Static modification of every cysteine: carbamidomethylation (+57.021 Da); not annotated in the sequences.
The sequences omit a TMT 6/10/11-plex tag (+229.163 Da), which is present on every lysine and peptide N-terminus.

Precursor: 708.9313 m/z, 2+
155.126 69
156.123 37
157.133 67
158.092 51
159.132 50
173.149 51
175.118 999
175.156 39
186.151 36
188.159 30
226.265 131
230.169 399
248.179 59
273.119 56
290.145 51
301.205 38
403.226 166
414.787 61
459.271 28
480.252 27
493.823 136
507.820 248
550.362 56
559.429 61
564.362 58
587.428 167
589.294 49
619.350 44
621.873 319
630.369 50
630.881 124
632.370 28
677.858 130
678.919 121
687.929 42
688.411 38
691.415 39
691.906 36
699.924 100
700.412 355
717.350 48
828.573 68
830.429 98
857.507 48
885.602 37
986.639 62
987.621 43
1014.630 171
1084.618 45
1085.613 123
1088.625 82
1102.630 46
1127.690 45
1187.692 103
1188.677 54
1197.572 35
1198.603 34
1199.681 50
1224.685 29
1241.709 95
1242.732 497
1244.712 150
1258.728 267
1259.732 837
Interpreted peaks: 158.092 is y1-NH3 | 175.118 is y1 | 230.169 is intact tag | 273.119 is y2-NH3 | 290.145 is y2 | 403.226 is y3 | 507.820 is b5++ | 559.429 is a1 | 564.362 is b6++ | 587.428 is b1 | 589.294 is y5 | 621.873 is b7++ | 699.924 is precursor-H2O++ | 700.412 is precursor-NH3++ | 717.350 is y6 | 828.573 is b3 | 830.429 is y7 | 885.602 is b4 | 986.639 is a5 | 1014.630 is b5 | 1242.732 is b7
Likeliest peptide: KLQGEIDR, very high, 99%
Elemental formula: C56[13C]8H111N15[15N]2O18
Calculated mass: 1415.8502 Da
Precursor error: -1.5 ppm
Explained intensity: 53%
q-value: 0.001
Taxon: Homo sapiens

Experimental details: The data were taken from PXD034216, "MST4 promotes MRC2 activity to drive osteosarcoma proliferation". In terms of species, the sample is from Homo sapiens. Recorded for this sample: strain: SaOS-2; material: osteosarcoma cells; tmt mix: MST4 overexpression and empty vector control, three replicates each. Cleaved with trypsin. Instrument: Orbitrap Fusion (fragmentation by HCD).